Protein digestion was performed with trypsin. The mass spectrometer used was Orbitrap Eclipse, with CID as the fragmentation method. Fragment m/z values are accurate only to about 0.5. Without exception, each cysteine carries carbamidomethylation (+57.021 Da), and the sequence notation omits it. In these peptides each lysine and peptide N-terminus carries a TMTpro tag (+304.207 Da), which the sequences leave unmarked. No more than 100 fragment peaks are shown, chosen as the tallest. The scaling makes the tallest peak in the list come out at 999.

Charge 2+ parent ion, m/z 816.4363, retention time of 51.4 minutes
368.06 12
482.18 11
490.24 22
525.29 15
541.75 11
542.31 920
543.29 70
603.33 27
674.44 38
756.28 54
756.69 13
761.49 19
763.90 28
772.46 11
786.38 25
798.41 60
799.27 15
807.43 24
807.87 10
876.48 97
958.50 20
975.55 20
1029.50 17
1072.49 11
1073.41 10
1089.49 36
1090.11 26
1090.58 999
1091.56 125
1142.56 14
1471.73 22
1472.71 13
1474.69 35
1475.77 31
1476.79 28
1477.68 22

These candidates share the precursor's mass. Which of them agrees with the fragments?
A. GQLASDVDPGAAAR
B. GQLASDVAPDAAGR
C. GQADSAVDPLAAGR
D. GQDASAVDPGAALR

Answer A: GQLASDVDPGAAAR. Matching b and y ions: 12 for A, 10 for B, 3 for C and 3 for D.

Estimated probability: 99%
Ions assigned: 1090.58: b8, 542.31: y6, 1091.56: b8 isotope, 876.48: b6, 543.29: y6 isotope, 756.28: y8, 674.44: b4, 603.33: b3, 807.43: precursor-H2O^2, 490.24: b2, 975.55: b7, 761.49: b5, 525.29: y6-NH3